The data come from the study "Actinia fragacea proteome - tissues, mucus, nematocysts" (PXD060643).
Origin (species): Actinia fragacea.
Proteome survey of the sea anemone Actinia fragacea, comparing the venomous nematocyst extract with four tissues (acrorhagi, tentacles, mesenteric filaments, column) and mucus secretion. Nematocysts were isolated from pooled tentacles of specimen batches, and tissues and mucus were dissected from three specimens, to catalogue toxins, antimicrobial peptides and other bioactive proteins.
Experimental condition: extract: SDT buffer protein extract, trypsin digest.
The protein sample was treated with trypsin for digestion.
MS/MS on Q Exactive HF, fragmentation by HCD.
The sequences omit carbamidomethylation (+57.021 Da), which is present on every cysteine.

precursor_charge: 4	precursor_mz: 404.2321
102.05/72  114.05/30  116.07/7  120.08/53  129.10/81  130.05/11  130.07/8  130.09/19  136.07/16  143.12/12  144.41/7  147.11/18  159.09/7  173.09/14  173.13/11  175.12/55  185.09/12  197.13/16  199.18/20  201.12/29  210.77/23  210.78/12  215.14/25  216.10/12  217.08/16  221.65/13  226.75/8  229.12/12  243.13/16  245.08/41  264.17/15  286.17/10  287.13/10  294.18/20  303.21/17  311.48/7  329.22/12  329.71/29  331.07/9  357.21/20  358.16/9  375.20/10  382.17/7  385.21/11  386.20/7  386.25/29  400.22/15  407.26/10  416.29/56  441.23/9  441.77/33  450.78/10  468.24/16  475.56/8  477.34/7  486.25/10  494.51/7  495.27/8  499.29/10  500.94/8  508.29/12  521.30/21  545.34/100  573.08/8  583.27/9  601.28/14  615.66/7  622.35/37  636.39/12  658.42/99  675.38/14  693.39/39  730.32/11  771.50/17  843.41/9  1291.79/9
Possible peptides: no reliable match
Observed mass: 1612.899 Da